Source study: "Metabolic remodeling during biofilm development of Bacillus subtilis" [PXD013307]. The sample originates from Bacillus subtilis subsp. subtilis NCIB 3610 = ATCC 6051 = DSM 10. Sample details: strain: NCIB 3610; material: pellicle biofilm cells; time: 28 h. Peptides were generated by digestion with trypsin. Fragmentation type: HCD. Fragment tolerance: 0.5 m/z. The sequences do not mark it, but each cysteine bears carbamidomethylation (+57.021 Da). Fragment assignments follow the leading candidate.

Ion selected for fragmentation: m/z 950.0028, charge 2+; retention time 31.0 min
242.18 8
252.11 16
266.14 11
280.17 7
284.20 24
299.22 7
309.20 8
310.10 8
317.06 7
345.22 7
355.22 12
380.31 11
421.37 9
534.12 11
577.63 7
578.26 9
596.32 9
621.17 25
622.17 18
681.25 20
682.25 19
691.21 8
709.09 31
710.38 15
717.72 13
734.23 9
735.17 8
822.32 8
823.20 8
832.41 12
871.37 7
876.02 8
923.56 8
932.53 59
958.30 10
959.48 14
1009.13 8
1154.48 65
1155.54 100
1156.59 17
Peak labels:
345.22	a4
534.12	y4
577.63	y10 2+
621.17	y5
734.23	y6
871.37	y7
923.56	b10-H2O
958.30	y8
1154.48	y10
ID: ISTAGTTIPVSHISSNWK (0.90)
Chemical formula: C84H135N23O27
Monoisotopic mass: 1897.9898 Da
Precursor error: +0.7 ppm
Explained intensity: 23%
Backbone bonds with an ion: 6 of 17
Organism: Bacillus subtilis
Observed mass: 1897.991 Da